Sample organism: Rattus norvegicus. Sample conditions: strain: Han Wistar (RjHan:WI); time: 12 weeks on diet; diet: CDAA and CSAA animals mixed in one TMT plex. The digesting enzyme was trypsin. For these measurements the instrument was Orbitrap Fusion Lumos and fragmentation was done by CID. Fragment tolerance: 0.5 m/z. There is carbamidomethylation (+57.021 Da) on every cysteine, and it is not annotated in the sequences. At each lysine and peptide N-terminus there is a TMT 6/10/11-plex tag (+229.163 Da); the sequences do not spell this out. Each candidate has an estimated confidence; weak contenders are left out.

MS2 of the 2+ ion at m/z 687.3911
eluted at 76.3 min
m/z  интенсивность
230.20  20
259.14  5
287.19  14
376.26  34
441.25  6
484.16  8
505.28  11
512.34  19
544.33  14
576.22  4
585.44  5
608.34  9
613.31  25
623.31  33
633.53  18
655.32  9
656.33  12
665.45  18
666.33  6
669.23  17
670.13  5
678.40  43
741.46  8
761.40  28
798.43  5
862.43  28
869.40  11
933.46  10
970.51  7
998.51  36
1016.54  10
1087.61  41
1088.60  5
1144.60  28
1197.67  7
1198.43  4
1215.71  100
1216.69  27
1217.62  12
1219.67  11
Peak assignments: a1 = 259.14 | b1 = 287.19 | y1 = 376.26 | b3 = 441.25 | y2 = 505.28 | b4 = 512.34 | y10++ = 544.33 | y3 = 576.22 | a5 = 585.44 | b5 = 613.31 | y4 = 633.53 | a6 = 656.33 | parent-H2O++ = 678.40 | b7 = 741.46 | y6 = 761.40 | b8 = 798.43 | y7 = 862.43 | b9 = 869.40 | y8 = 933.46 | a10 = 970.51 | b10 = 998.51 | y10 = 1087.61 | y10 13C = 1088.60
Interpretation: GPGATAGGAEK (confidence 99%)
Modifications: only the fixed ones
Calculated monoisotopic mass: 1372.7716 Da
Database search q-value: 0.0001
Observed mass: 1372.768 Da
Residues whose order the peaks leave open: P2-G3, A6-G7